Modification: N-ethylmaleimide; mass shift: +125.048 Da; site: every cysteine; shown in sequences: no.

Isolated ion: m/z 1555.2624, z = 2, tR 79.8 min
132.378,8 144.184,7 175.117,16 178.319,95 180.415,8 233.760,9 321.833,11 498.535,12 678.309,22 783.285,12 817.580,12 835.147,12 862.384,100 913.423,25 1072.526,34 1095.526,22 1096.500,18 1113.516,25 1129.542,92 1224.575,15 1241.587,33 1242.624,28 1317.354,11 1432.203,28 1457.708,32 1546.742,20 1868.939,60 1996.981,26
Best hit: VM[+15.9949]GPNGNNLTVQPQSVSQLGPLPSGWEMR
Certainty: highly likely, 90%
Modifications: oxidation on M2
Chemical formula: C133H213N39O43S2
Monoisotopic mass: 3108.5121 Da
Share of listed intensity explained: 75%
Backbone bonds with an ion: 11 of 28
Measured neutral mass: 3108.510 Da
Residues the ladder does not order: V1-M2, G3-L9, T10-V11, P13-V16, S17-Q18, P21-L22, P23-S24, G25-M28
Annotation: 175.117 (y1), 678.309 (y5), 862.384 (y7), 913.423 (b9), 1072.526 (y9), 1095.526 (b11-H2O), 1096.500 (b11-NH3), 1113.516 (b11), 1129.542 (y10), 1224.575 (b12-NH3), 1241.587 (b12), 1242.624 (y11), 1432.203 (y27^2+), 1457.708 (y13), 1546.742 (p-NH3^2+), 1868.939 (y17), 1996.981 (y18)

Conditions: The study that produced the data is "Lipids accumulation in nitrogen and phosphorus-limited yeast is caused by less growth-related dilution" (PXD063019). Species in the dataset: Yarrowia lipolytica and Rhodotorula toruloides. Recorded for this sample: strain: IFO0880; material: cells; method: label-free data-dependent acquisition, Orbitrap Fusion Lumos. Cleaved with trypsin. Fragmentation method: HCD.